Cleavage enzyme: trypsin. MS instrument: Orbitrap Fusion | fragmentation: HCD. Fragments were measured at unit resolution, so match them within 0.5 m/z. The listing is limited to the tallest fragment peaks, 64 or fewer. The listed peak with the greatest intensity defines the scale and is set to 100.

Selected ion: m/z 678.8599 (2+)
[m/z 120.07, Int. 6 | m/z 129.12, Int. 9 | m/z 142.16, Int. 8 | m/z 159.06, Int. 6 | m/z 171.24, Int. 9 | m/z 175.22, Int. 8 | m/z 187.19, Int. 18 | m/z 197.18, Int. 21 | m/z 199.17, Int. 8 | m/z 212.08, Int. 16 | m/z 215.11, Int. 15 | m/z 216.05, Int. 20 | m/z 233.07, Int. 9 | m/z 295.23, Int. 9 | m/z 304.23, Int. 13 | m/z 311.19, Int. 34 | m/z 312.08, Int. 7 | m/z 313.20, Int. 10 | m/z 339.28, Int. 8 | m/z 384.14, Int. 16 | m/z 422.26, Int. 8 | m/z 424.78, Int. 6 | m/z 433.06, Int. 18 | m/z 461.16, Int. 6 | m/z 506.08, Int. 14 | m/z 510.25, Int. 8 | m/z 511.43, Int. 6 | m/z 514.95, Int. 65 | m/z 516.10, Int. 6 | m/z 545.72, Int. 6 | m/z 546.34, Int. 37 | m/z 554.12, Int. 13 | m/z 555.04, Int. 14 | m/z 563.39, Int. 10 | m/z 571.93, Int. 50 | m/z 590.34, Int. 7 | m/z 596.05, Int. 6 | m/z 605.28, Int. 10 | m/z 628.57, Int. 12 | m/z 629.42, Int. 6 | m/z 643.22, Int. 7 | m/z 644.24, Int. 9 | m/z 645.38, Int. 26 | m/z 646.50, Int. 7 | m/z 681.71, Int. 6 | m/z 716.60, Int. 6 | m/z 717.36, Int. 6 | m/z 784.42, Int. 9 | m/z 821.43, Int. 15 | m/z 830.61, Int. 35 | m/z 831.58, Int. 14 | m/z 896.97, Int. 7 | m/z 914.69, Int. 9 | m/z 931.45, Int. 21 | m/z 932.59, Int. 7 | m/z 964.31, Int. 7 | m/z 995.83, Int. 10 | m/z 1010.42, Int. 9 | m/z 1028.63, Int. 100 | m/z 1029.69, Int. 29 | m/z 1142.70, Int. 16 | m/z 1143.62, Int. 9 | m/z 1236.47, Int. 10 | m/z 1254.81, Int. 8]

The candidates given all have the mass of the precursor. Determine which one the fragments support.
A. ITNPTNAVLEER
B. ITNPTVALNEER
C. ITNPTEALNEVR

The peptide is ITNPTNAVLEER (A). Matched b and y ions per candidate: 13 for A, 10 for B and 8 for C.

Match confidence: very high
Ion assignments: y1 175.22, a2 187.19, b2-H2O 197.18, b2 215.11, y2 304.23, b3-H2O 311.19, y3 433.06, b5-NH3 510.25, y9^2 514.95, y4 546.34, y10^2 571.93, y5 645.38, y5 isotope 646.50, y6 716.60, y7 830.61, y7 isotope 831.58, y8 931.45, y8 isotope 932.59, y9 1028.63, y9 isotope 1029.69, y10 1142.70, y10 isotope 1143.62